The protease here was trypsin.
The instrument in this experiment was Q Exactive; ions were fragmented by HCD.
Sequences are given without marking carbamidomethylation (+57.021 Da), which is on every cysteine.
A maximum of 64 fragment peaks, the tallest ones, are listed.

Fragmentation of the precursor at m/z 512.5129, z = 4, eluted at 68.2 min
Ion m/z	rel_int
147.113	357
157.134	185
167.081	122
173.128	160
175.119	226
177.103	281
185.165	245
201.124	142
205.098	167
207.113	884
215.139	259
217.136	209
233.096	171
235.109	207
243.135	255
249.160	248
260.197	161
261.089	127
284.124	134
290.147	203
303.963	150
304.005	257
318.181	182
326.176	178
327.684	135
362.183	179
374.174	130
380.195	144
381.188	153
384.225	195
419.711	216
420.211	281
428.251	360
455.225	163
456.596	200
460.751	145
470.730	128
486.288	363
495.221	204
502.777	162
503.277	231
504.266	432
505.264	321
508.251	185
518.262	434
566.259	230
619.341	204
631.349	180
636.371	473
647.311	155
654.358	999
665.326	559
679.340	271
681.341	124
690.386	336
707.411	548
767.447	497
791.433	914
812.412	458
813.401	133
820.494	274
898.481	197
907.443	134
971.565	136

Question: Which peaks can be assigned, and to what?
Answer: 147.113 = y(1), 215.139 = a(2), 243.135 = b(2), 260.197 = y(2), 327.684 = y(6)^2+, 362.183 = b(3)-H2O, 374.174 = int(IEM), 380.195 = b(3), 381.188 = b(7)-H2O^2+, 384.225 = y(7)^2+, 505.264 = y(9)-H2O^2+, 508.251 = parent-NH3^4+, 647.311 = b(6)-H2O, 654.358 = y(6), 665.326 = b(6), 767.447 = y(7), 898.481 = y(8)

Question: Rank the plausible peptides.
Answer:
- ELHVGENQIEMLGAEHLK 99%
Probably co-isolated: LEGHELPADLPPHLVPPSK, charge 4, m/z 512.28; its peaks: 428.251 = y(4), 566.259 = b(5), 679.340 = b(6), 971.565 = y(9)